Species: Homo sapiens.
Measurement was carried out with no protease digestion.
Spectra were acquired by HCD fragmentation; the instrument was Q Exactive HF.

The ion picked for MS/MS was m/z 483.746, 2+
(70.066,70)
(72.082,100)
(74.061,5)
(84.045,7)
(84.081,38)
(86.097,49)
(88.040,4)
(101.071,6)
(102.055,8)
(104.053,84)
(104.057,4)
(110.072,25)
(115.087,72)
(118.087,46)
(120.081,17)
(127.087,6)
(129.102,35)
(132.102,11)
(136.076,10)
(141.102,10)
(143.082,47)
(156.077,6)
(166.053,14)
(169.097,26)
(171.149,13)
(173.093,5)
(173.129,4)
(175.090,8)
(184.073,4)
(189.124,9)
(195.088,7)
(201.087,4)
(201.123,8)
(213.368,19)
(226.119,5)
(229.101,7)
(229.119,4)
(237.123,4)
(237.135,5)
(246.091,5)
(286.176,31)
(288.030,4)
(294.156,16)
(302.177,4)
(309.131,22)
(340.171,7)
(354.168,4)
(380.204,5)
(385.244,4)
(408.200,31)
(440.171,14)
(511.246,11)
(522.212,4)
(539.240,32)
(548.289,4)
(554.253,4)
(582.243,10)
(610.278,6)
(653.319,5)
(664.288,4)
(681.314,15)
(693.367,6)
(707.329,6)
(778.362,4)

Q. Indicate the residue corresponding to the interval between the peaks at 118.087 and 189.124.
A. The residue matching the gap of 71.037 is alanine (A), residue mass 71.037.

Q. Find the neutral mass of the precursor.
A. Mass (neutral) 965.477 Da, computed as (m/z − 1.00728) × 2.

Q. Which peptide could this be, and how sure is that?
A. AAMNGHVPAV
Probability: 99%

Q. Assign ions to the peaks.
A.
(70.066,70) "immonium P"
(72.082,100) "immonium V"
(74.061,5) "none"
(84.045,7) "none"
(84.081,38) "none"
(86.097,49) "none"
(88.040,4) "none"
(101.071,6) "none"
(102.055,8) "none"
(104.053,84) "immonium M"
(104.057,4) "none"
(110.072,25) "immonium H"
(115.087,72) "a2+"
(118.087,46) "y1+"
(120.081,17) "none"
(127.087,6) "none"
(129.102,35) "none"
(132.102,11) "none"
(136.076,10) "none"
(141.102,10) "internal PA-CO"
(143.082,47) "b2+"
(156.077,6) "none"
(166.053,14) "none"
(169.097,26) "internal PA"
(171.149,13) "none"
(173.093,5) "none"
(173.129,4) "none"
(175.090,8) "none"
(184.073,4) "none"
(189.124,9) "y2+"
(195.088,7) "internal GH"
(201.087,4) "none"
(201.123,8) "none"
(213.368,19) "none"
(226.119,5) "none"
(229.101,7) "none"
(229.119,4) "none"
(237.123,4) "none"
(237.135,5) "internal HV"
(246.091,5) "internal MN"
(286.176,31) "y3+"
(288.030,4) "none"
(294.156,16) "internal GHV"
(302.177,4) "none"
(309.131,22) "internal NGH"
(340.171,7) "none"
(354.168,4) "none"
(380.204,5) "none"
(385.244,4) "y4+"
(408.200,31) "internal NGHV"
(440.171,14) "internal MNGH"
(511.246,11) "none"
(522.212,4) "none"
(539.240,32) "none"
(548.289,4) "none"
(554.253,4) "a6+"
(582.243,10) "b6+"
(610.278,6) "none"
(653.319,5) "a7+"
(664.288,4) "b7-NH3+"
(681.314,15) "b7+"
(693.367,6) "y7+"
(707.329,6) "none"
(778.362,4) "b8+"

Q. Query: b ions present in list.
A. b2, b6, b7 and b8.

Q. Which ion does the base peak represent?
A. The peak at m/z 72.082 is assigned to immonium V, which represents the immonium ion of valine.

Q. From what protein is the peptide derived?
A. Ankyrin repeat and KH domain-containing protein 1 (ANKHD1, Q8IWZ3), residues 1197 to 1206.

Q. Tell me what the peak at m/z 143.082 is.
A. The ion at m/z 143.082 is b2+, corresponding to the first 2 residues (AA), charge 1+.